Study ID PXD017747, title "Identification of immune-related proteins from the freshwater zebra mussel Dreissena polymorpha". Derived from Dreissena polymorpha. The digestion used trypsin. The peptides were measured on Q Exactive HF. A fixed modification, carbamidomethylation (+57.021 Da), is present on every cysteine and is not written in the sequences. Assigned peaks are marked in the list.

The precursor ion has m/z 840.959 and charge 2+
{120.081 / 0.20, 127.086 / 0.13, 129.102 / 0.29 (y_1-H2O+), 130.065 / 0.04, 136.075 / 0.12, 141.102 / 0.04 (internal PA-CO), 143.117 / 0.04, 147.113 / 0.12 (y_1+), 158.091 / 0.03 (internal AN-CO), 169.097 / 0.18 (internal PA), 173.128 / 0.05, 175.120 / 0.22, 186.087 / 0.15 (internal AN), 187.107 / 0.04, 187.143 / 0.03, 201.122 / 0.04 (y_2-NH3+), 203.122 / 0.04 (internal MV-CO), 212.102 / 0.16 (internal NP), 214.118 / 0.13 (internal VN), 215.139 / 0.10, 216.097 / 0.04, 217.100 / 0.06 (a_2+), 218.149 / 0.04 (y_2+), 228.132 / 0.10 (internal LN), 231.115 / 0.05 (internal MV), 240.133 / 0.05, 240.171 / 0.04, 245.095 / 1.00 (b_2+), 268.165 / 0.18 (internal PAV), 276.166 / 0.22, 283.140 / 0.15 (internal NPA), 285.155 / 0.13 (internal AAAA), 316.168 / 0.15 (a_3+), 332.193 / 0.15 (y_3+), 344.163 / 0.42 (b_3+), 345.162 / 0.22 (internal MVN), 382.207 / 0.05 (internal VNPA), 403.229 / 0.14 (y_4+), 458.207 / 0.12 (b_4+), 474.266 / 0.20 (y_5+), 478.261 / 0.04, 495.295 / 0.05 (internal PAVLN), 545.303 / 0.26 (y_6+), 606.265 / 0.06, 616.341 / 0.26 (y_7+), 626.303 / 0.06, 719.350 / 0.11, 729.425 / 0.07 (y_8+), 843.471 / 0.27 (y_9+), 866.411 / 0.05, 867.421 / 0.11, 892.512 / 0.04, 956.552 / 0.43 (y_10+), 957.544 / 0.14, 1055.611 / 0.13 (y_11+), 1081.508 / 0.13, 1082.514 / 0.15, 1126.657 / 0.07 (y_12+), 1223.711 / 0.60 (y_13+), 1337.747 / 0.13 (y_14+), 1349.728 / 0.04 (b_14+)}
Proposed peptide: (ac)-AMVNPAVLNLAAAANAK
Chance of being right: 99%
Modified residues: acetylation on the N-terminus; Monoisotopic mass: 1679.9029 Da; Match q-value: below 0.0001; Species: Dreissena polymorpha; Neutral mass: 1679.903 Da; Order not shown by the fragments: A1-M2